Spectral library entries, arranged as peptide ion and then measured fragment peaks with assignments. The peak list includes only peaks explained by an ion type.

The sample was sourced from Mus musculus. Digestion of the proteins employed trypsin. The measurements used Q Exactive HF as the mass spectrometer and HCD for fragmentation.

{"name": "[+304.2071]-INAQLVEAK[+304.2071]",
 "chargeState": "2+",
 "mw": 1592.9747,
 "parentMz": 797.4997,
 "mzs": [305.215, 314.147, 390.305, 418.300, 427.232, 451.322, 522.360, 532.345, 603.381, 633.394, 651.404, 731.441, 750.473, 844.525, 943.594, 1062.651, 1072.637, 1143.676, 1176.698],
 "intensities": [55, 7, 32, 74, 11, 67, 52, 36, 32, 8, 36, 100, 36, 86, 41, 7, 35, 12, 7],
 "annotation": ["whole tag", "internal-NAQ", "a(1)", "b(1)", "internal-NAQL", "y(1)", "y(2)", "b(2)", "b(3)", "y(3)-H2O", "y(3)", "b(4)", "y(4)", "b(5)", "b(6)", "y(7)", "b(7)", "b(8)", "y(8)"]}
Est. probability: 99%

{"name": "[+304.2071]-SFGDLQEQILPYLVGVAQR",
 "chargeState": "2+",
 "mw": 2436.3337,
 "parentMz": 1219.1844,
 "mzs": [175.120, 305.215, 357.190, 374.217, 392.248, 530.307, 539.318, 629.376, 711.367, 742.462, 824.454, 952.511, 1002.579, 1053.556, 1081.553, 1115.661, 1209.612, 1322.700, 1356.805, 1485.849, 1726.997, 1899.039],
 "intensities": [18, 9, 4, 5, 27, 21, 6, 18, 62, 10, 18, 21, 100, 6, 11, 27, 31, 9, 28, 9, 36, 8],
 "annotation": ["y(1)", "whole tag", "y(3)-NH3", "y(3)", "b(1)", "y(5)", "b(2)", "y(6)", "b(4)", "y(7)", "b(5)", "b(6)", "y(9)", "a(7)", "b(7)", "y(10)", "b(8)", "b(9)", "y(12)", "y(13)", "y(15)", "y(17)"]}
Est. probability: 99%

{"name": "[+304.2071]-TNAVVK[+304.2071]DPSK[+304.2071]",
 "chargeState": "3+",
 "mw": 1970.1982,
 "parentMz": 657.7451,
 "mzs": [305.215, 406.265, 451.322, 520.308, 538.354, 548.339, 563.350, 591.346, 591.873, 611.398, 635.408, 647.409, 662.420, 668.911, 690.414, 746.477, 750.436, 783.484, 789.483, 1336.813],
 "intensities": [23, 7, 30, 9, 11, 11, 6, 24, 4, 6, 100, 8, 8, 43, 31, 5, 12, 2, 14, 4],
 "annotation": ["whole tag", "b(1)", "y(1)", "b(2)", "y(2)", "internal-K[+304.2071]D", "a(3)", "b(3)", "y(5)^2", "b(6)^2", "y(3)", "internal-VK[+304.2071]D", "a(4)", "b(7)^2", "b(4)", "internal-VVK[+304.2071]D", "y(4)", "y(9)^2", "b(5)", "b(7)"]}
Est. probability: 99%

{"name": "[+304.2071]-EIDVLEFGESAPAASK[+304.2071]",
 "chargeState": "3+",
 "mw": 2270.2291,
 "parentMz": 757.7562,
 "mzs": [120.082, 141.103, 169.098, 243.135, 334.141, 389.246, 434.260, 451.323, 538.356, 547.344, 609.393, 662.373, 680.432, 761.441, 777.485, 848.523, 874.526, 1003.569],
 "intensities": [34, 10, 10, 5, 7, 7, 8, 8, 24, 8, 39, 60, 8, 100, 63, 6, 41, 85],
 "annotation": ["immonium F", "internal-AP-CO", "internal-AP", "internal-LE", "internal-EFG", "y(5)^2", "b(1)", "y(1)", "y(2)", "b(2)", "y(3)", "b(3)", "y(4)", "b(4)", "y(5)", "y(6)", "b(5)", "b(6)"]}
Est. probability: 99%